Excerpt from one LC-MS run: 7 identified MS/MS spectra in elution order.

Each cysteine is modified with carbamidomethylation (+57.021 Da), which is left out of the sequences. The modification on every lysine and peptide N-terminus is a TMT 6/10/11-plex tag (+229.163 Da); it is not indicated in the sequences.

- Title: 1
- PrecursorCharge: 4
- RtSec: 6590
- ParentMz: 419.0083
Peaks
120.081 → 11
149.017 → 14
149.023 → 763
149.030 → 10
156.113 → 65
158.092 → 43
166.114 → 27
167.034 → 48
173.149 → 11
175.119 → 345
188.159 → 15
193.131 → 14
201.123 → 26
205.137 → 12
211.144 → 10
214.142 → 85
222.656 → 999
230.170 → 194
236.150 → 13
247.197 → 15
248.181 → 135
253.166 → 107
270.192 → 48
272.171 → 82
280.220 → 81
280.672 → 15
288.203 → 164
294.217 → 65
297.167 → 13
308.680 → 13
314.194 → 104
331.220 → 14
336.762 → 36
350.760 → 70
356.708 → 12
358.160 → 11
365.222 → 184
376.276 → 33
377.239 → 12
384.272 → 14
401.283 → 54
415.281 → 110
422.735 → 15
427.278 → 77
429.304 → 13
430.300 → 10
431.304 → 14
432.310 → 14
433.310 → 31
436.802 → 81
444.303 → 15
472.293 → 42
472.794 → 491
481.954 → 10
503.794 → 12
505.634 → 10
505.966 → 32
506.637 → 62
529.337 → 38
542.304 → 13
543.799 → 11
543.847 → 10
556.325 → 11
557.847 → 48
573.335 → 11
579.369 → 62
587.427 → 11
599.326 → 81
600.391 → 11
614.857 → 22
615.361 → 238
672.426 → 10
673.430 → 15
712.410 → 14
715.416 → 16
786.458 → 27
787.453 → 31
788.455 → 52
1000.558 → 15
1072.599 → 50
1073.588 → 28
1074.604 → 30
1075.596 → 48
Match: KLEDLGDLRR
Chance of being right: 0.99
Matched intensity: 57%
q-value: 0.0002
Assignments: 222.66 y3^2, 472.79 b4^2, 175.12 y1, 615.36 b7^2, 230.17 cleaved tag, 365.22 y6^2, 415.28 b3^2, 314.19 y2-NH3, 214.14 y3-NH3^2, 599.33 y5-NH3, 427.28 y3-NH3, 350.76 b2^2, 294.22 b1^2, 557.85 b6^2, 270.19 internal-LR, 158.09 y1-NH3, 529.34 b5^2, 166.11 y2^2, 422.74 y7^2, 444.30 y3, 331.22 y2, 712.41 y6-NH3, 308.68 y5^2, 542.30 y4-NH3, 356.71 y6-NH3^2, 587.43 b1, 358.16 internal-LED, 543.80 y9^2

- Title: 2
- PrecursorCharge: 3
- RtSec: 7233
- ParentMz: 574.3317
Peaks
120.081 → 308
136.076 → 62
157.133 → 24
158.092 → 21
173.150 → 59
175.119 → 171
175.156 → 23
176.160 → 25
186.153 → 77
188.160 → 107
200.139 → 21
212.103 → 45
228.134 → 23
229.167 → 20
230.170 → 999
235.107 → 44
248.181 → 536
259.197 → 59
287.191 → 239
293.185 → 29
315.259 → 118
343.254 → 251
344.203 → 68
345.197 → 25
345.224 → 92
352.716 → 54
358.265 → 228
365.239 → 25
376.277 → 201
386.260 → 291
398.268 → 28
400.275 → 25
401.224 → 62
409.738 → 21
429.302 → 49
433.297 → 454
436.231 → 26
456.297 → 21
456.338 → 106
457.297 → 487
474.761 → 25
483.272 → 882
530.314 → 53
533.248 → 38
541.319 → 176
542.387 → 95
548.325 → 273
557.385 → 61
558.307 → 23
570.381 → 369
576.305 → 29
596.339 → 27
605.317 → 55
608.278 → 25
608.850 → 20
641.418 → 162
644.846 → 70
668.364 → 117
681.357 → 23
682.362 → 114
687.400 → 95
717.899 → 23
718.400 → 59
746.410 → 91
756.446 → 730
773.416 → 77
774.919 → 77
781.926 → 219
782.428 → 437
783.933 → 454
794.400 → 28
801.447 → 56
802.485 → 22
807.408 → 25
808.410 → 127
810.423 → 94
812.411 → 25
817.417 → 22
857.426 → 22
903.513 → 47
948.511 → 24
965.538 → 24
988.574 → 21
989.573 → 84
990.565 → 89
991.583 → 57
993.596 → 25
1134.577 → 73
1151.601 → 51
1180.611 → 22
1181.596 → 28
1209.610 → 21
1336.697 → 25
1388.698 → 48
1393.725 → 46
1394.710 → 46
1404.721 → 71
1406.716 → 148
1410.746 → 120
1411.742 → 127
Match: GVALADFNRDGK
Chance of being right: 0.99
Matched intensity: 56%
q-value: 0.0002
Assignments: 230.17 cleaved tag, 483.27 y6^2, 756.45 b6, 457.30 b3, 433.30 y2, 570.38 b4, 120.08 F immonium, 386.26 b2, 548.33 y3, 287.19 b1, 358.27 a2, 376.28 y1, 641.42 b5, 668.36 y10^2, 687.40 y4-NH3, 542.39 a4, 1134.58 y8-NH3, 644.85 b10^2, 344.20 y4-NH3^2, 401.22 y5-NH3^2, 259.20 a1, 801.45 y5-NH3, 352.72 y4^2, 530.31 y3-H2O, 1151.60 y8, 429.30 a3, 903.51 b7, 533.25 internal-DFNR, 576.31 y8^2, 474.76 y6-NH3^2, 948.51 y6-NH3, 965.54 y6, 717.90 y11^2, 409.74 y5^2

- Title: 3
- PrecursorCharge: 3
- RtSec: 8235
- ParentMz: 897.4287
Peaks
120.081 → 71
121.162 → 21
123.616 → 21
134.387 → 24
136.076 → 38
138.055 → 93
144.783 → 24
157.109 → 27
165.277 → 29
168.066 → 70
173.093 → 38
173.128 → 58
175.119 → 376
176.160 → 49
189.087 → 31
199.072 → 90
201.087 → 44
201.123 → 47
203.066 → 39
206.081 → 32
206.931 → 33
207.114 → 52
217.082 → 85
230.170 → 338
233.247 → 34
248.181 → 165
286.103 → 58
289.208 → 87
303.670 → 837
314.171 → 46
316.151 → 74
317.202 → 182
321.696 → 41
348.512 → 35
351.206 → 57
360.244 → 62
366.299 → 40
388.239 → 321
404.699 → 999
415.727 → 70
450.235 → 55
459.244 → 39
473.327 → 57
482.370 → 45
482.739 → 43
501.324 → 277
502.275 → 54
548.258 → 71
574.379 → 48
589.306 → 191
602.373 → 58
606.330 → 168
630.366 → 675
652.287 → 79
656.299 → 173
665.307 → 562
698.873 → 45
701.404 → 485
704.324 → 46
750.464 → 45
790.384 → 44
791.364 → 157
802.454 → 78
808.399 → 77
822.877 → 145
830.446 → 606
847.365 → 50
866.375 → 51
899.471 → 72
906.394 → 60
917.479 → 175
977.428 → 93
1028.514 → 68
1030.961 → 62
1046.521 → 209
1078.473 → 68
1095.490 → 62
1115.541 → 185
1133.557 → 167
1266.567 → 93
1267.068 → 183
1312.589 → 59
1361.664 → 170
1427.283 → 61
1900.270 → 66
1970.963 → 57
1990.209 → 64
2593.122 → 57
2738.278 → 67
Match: SALEAESESLDSFTADSDSTSRR
Chance of being right: 0.99
Matched intensity: 80%
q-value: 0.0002
Assignments: 404.70 y7^2, 303.67 y5^2, 630.37 b4, 830.45 b6, 665.31 y12^2, 701.40 b5, 175.12 y1, 230.17 cleaved tag, 388.24 b2, 501.32 b3, 1046.52 b8, 589.31 y5-NH3, 1115.54 b9-H2O, 317.20 b1, 917.48 b7, 656.30 y12-H2O^2, 1361.66 b11, 606.33 y5, 1133.56 b9, 791.36 y7-NH3, 822.88 y15^2, 977.43 y9-NH3, 199.07 internal-ES-H2O, 289.21 a1, 217.08 internal-ES, 802.45 a6, 808.40 y7, 316.15 internal-SLD, 899.47 b7-H2O, 548.26 y10^2, 120.08 F immonium, 1028.51 b8-H2O, 1078.47 y10-NH3, 360.24 a2, 1030.96 y19^2, 906.39 y8-NH3, 1312.59 y12-NH3, 173.13 internal-SL-CO, 602.37 a4, 473.33 a3, 502.28 y4-NH3, 201.12 internal-SL, 314.17 internal-ALE, 790.38 y7-H2O, 201.09 internal-EA, 203.07 internal-DS, 173.09 internal-TA, 189.09 internal-ST, 157.11 y1-H2O

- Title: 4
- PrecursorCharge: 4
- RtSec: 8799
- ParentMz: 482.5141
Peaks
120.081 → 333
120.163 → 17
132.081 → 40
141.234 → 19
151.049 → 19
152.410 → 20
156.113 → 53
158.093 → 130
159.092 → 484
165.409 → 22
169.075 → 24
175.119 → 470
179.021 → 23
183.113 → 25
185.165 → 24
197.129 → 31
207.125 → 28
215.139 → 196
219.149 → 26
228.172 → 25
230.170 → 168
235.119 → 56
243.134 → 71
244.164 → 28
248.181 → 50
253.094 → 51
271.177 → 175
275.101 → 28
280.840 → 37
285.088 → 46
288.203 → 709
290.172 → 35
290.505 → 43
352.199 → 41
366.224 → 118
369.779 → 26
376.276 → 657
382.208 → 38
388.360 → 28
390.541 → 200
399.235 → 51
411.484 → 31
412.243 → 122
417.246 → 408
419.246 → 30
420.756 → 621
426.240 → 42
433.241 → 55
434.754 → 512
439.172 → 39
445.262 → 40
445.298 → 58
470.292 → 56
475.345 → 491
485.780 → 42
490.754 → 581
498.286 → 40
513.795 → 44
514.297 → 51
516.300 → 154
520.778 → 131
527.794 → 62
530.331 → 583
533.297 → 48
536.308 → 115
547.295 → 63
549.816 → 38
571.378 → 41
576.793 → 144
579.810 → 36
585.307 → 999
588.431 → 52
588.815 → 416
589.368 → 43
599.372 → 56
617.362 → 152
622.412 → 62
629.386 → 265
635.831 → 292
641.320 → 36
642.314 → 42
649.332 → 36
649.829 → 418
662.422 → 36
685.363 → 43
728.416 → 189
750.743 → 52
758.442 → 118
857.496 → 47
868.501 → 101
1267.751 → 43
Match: TRFPHWDEVLELR
Chance of being right: 0.99
Matched intensity: 54%
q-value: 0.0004
Assignments: 585.31 b7^2, 288.20 y2, 530.33 y4, 434.75 b5^2, 159.09 W immonium, 175.12 y1, 649.83 b8^2, 417.25 y3, 120.08 F immonium, 390.54 b7^3, 215.14 internal-LE-CO, 271.18 y2-NH3, 230.17 cleaved tag, 617.36 b3-NH3, 576.79 b7-NH3^2, 158.09 y1-NH3, 366.22 b4^2, 758.44 y6, 868.50 b5, 243.13 internal-LE, 527.79 b6^2, 235.12 internal-PH, 470.29 b2-NH3, 399.24 y3-H2O, 426.24 b5-NH3^2, 352.20 b6^3, 439.17 internal-HWD, 641.32 b8-NH3^2, 290.17 b5^3, 244.16 b2^2, 207.13 internal-PH-CO

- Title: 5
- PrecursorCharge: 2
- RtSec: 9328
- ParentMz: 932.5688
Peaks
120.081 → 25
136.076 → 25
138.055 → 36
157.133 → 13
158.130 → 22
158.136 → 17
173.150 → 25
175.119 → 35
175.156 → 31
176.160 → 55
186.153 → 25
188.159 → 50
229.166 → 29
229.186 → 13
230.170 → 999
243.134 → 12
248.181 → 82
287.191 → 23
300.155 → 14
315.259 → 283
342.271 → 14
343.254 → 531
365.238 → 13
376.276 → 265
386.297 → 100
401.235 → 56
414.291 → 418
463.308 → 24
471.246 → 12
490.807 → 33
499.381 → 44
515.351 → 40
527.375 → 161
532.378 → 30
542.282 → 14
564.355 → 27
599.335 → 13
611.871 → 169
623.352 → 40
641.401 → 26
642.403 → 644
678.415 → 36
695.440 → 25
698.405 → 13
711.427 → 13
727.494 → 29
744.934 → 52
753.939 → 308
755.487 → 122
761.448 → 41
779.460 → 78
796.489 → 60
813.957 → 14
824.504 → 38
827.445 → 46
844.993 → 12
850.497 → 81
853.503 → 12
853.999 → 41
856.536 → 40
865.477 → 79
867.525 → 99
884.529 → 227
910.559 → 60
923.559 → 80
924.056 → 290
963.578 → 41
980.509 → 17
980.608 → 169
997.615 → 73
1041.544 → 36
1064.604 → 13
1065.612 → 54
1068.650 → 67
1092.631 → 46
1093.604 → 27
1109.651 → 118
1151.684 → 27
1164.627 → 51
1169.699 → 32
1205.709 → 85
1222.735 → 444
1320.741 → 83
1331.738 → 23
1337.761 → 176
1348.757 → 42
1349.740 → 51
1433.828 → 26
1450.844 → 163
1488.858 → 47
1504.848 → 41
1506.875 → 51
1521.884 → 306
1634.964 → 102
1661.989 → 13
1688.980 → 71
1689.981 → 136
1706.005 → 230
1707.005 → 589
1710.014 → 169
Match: LALDIEIATYRK
Chance of being right: 0.99
Matched intensity: 70%
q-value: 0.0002
Assignments: 230.17 cleaved tag, 642.40 b4, 343.25 b1, 1222.74 y8, 414.29 b2, 1521.88 y11, 924.06 prec-NH3^2, 315.26 a1, 376.28 y1, 884.53 b6, 1337.76 y9, 980.61 y6, 611.87 y8^2, 1450.84 y10, 527.38 b3, 755.49 b5, 1109.65 y7, 386.30 a2, 867.53 y5, 1205.71 y8-NH3, 1320.74 y9-NH3, 850.50 y5-NH3, 923.56 prec-H2O^2, 779.46 y4-NH3, 997.62 b7, 1068.65 b8, 796.49 y4, 744.93 b11^2, 1488.86 b11, 1092.63 y7-NH3, 499.38 a3, 963.58 y6-NH3, 761.45 y11^2, 1504.85 y11-NH3, 515.35 y2-NH3, 856.54 a6, 678.42 y3-NH3, 490.81 y6^2, 1169.70 b9, 532.38 y2, 727.49 a5, 1151.68 b9-H2O, 1433.83 y10-NH3, 695.44 y3, 136.08 Y immonium, 300.16 internal-ALD, 243.13 internal-IE, 471.25 internal-LDIE
Likely interfering peptide: GNPTVEVDLFTSK [z=2] - 401.24 b2, 463.31 y2, 564.36 y3, 599.34 b4, 698.41 b5, 711.43 y4, 824.50 y5, 827.45 b6, 1041.54 b8

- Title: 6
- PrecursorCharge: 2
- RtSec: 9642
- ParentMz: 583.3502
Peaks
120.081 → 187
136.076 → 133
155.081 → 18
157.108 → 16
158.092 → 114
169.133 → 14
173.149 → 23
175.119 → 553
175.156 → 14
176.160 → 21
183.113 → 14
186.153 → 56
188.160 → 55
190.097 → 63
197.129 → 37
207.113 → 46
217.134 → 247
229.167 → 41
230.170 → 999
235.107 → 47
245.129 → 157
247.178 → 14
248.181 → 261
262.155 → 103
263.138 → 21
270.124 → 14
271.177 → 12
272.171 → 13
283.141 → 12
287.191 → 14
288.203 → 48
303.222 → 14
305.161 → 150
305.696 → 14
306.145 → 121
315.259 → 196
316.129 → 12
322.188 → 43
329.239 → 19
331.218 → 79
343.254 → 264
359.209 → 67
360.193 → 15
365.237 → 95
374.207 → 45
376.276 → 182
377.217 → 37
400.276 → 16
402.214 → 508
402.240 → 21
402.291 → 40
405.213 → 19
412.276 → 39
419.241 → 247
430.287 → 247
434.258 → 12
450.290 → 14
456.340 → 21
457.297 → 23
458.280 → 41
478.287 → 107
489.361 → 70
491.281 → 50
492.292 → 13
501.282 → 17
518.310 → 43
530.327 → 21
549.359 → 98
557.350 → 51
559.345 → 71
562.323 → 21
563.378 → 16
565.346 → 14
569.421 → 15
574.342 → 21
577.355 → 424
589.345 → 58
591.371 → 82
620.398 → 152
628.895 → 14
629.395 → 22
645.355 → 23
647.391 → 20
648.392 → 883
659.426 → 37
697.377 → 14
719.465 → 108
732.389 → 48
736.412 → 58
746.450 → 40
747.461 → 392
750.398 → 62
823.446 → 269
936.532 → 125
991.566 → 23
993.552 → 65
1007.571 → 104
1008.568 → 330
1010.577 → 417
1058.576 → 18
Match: LSFAVPFR
Chance of being right: 0.99
Matched intensity: 66%
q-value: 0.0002
Assignments: 230.17 cleaved tag, 648.39 b4, 175.12 y1, 402.21 y3-NH3, 577.36 b3, 747.46 b5, 823.45 y7, 343.25 b1, 419.24 y3, 217.13 internal-PF-CO, 430.29 b2, 315.26 a1, 120.08 F immonium, 245.13 internal-PF, 620.40 a4, 305.16 y2-NH3, 306.15 internal-SFA, 158.09 y1-NH3, 719.47 a5, 549.36 a3, 559.35 b3-H2O, 736.41 y6, 589.35 y5, 235.11 internal-SF, 207.11 internal-SF-CO, 518.31 y4, 322.19 y2, 402.29 a2, 412.28 b2-H2O, 197.13 internal-VP, 574.34 prec-H2O^2, 405.21 internal-SFAV, 501.28 y4-NH3, 157.11 y1-H2O, 360.19 y6-NH3^2, 169.13 internal-VP-CO

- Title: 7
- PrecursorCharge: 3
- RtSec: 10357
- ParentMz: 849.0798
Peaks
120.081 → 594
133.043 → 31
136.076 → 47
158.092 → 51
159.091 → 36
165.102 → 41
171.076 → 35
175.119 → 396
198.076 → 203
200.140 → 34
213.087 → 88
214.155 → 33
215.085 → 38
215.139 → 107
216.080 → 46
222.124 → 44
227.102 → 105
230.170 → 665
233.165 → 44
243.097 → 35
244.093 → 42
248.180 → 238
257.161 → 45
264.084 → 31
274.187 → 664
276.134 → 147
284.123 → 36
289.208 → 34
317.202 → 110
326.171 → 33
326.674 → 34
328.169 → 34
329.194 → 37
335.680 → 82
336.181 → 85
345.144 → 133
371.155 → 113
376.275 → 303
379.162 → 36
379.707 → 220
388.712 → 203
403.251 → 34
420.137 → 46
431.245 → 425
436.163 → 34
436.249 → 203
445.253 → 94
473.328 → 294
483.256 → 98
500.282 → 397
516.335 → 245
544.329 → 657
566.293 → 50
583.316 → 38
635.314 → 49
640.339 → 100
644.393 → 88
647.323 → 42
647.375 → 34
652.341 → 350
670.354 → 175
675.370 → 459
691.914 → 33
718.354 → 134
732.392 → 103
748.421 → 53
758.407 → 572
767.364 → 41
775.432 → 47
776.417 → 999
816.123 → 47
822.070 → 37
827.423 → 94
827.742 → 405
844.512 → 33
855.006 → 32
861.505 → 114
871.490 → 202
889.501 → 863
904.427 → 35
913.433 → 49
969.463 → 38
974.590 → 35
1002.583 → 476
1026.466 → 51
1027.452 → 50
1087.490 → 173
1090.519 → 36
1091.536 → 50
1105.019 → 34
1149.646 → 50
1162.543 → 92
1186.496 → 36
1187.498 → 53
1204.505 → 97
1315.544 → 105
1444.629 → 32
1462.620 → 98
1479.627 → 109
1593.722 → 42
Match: SNIMTLLFQCM(ox)QDSMPEVR
Chance of being right: 0.90
Matched intensity: 64%
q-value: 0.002
Assignments: 776.42 b5, 889.50 b6, 230.17 cleaved tag, 274.19 y2, 544.33 b3, 120.08 F immonium, 758.41 b5-H2O, 1002.58 b7, 675.37 b4, 431.25 b2, 827.74 prec-CH4SO^3, 500.28 y4, 175.12 y1, 516.34 a3, 871.49 b6-H2O, 276.13 internal-FQ, 718.35 y6, 861.51 a6, 317.20 b1, 1479.63 y12-CH4SO, 215.14 internal-TL, 227.10 internal-PE, 483.26 y4-NH3, 1204.51 y10-CH4SO, 748.42 a5, 158.09 y1-NH3, 1149.65 b8, 257.16 y2-NH3, 244.09 internal-QD, 974.59 a7, 289.21 a1, 403.25 a2, 436.16 internal-FQC, 647.38 a4, 326.17 internal-PEV, 133.04 C(cam) immonium

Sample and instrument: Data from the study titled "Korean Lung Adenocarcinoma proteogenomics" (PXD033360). Taxonomy: Homo sapiens. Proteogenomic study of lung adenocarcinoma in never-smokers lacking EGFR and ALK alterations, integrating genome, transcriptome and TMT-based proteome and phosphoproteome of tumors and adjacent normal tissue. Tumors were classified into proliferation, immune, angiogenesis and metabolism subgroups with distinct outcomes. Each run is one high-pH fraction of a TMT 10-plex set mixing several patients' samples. The sample was digested using trypsin. Note that the data were acquired on Q Exactive with HCD fragmentation.